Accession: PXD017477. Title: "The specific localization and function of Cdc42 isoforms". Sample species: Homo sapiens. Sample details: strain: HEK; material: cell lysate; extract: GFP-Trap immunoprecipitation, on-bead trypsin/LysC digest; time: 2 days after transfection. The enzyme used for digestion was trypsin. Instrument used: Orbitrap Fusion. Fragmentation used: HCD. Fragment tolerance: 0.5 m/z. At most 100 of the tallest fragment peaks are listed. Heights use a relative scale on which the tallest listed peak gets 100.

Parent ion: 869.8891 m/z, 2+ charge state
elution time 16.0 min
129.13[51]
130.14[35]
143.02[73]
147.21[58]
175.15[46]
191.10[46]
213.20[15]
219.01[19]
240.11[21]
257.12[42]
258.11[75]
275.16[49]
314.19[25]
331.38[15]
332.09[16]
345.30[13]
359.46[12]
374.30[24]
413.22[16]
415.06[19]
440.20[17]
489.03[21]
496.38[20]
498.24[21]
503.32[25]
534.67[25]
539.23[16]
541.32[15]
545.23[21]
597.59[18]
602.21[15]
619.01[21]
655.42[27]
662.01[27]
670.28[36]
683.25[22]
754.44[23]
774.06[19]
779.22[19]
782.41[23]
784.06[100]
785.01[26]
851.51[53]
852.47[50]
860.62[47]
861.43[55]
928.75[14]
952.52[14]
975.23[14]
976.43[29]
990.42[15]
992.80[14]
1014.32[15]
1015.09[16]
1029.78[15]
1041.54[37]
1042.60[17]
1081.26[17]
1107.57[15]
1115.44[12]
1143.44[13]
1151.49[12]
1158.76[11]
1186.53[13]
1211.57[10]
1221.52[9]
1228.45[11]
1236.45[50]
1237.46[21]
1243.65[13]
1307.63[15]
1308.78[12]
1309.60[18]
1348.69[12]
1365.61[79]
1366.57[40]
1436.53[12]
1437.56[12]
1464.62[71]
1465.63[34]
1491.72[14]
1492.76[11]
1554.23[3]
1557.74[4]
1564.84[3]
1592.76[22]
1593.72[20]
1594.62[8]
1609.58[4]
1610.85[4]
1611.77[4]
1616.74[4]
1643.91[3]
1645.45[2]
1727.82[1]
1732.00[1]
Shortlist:
1. SSQWSRDEMEEVQK (prob. 0.99)
Formula: C71H111N21O28S
Calculated mass: 1737.7628 Da
Cleavages seen: 8 of 13
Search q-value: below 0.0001
Protein match: Mitochondrial ribonuclease P catalytic subunit (PRORP, O15091)
Residues: 452-465
Organism: Homo sapiens
Measured neutral mass: 1737.764 Da
Order taken from the database: W4-E8
Explained peaks:
ion	m/z
y1 +K	147.21
y3 +VQ	374.30
y4 +E	503.32
y11	1436.53
y12 +Q	1564.84
b2 +SS	175.15
b8	976.43
b9 +M	1107.57
b10 +E	1236.45
b10^2+	619.01
b11 +E	1365.61
b12 +V	1464.62
b13 +Q	1592.76
y1-H2O	129.13
y2-H2O	257.12
y8-NH3	990.42
y2 or a3	275.16
b4 or b8^2+	489.03
prec-H2O^2+	860.62
b10 isotope	1237.46
b11 isotope	1366.57
y11 isotope	1437.56
b12 isotope	1465.63
b13 isotope	1593.72